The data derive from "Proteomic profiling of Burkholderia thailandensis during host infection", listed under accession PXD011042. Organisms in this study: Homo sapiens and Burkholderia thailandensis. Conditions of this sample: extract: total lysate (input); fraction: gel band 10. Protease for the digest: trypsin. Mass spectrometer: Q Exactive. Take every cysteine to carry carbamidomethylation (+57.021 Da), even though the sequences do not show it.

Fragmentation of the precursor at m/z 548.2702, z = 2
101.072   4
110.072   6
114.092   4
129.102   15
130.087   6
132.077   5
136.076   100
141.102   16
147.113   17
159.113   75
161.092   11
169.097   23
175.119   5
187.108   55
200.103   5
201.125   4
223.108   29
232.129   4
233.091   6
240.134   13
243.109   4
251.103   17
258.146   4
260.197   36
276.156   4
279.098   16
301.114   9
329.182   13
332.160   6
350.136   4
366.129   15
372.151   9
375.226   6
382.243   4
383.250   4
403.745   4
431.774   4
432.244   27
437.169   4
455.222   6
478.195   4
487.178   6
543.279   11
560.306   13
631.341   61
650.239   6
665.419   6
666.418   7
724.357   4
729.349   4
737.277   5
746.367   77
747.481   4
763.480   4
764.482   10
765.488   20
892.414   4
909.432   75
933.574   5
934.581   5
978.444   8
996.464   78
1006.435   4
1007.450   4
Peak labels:
mz,ion
147.113,y1+ +K
260.197,y2+ +L
375.226,y3+ +D
432.244,y4+ +G
560.306,y5+ +Q
631.341,y6+ +A
746.367,y7+ +D
909.432,y8+ +Y
455.222,y8++
996.464,y9+ +S
187.108,b2+ +VS
129.102,y1-H2O+
130.087,y1-NH3+
543.279,y5-NH3+
729.349,y7-NH3+
892.414,y8-NH3+
169.097,b2-H2O+
332.160,b3-H2O+
159.113,a2+
200.103,internal-AQ
223.108,internal-SY-CO
233.091,internal-SY-H2O
251.103,internal-SY
279.098,internal-YD
301.114,internal-QGD
350.136,internal-YDA
366.129,internal-SYD
372.151,internal-DAQG
437.169,internal-SYDA
478.195,internal-YDAQ
101.072,immonium Q
136.076,immonium Y
Hits:
1) VSYDAQGDLK	99%
Chemical formula: C47H74N12O18; Calculated monoisotopic mass: 1094.5244 Da; Precursor mass error: +1.3 ppm; Intensity explained: 80%; Backbone bonds with an ion: 9 of 9; Source protein: Leucine-, isoleucine-, valine-, threonine-, and alanine-binding protein (braC, A0AAW9CXF1); Location: 343-352; Measured neutral mass: 1094.526 Da